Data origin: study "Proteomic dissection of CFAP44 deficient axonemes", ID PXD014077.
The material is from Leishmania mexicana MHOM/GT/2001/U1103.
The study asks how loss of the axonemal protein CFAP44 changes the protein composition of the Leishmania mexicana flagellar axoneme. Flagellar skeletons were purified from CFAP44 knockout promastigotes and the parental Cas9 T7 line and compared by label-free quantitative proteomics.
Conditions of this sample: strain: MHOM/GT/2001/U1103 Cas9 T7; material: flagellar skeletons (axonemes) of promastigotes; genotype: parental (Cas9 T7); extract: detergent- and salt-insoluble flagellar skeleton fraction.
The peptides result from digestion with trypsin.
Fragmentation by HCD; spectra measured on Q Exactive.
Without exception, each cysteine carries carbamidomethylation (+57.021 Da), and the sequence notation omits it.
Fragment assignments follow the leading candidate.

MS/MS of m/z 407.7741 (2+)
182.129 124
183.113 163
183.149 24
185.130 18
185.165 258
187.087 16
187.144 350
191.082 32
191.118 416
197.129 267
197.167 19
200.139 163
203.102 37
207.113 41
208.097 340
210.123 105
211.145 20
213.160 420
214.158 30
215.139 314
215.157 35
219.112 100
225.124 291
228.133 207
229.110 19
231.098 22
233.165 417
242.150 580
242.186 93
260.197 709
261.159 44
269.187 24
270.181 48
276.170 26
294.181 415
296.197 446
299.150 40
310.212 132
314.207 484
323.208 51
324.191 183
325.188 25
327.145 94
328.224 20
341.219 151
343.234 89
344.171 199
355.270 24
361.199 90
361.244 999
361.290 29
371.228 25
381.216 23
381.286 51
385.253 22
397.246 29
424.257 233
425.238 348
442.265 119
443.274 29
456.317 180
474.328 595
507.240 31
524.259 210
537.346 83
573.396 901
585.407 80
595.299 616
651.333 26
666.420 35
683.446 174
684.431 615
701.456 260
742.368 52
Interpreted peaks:
185.165	int. VL-CO
187.144	int. LT-CO
197.129	int. LT-H2O
200.139	int. QV-CO
213.160	int. VL
215.139	int. LT
225.124	b2-NH3
228.133	int. QV
242.150	b2
242.186	y2-H2O
260.197	y2
296.197	int. VLT-H2O
310.212	int. LTL-H2O
314.207	int. VLT
323.208	b3-H2O
324.191	b3-NH3
328.224	int. LTL
341.219	b3
343.234	y3-H2O
361.244	y3
442.265	int. QVLT
456.317	y4-H2O
474.328	y4
573.396	y5
683.446	y6-H2O
684.431	y6-NH3
701.456	y6
Suggested sequence: LQVLTLK (99%)
PTMs: none | Molecular formula: C38H71N9O10 | Mass error: +1.5 ppm | From protein: Centrosomal protein of 97 kDa (LMXM_29_3640, E9B1D8) | Measured neutral mass: 813.534 Da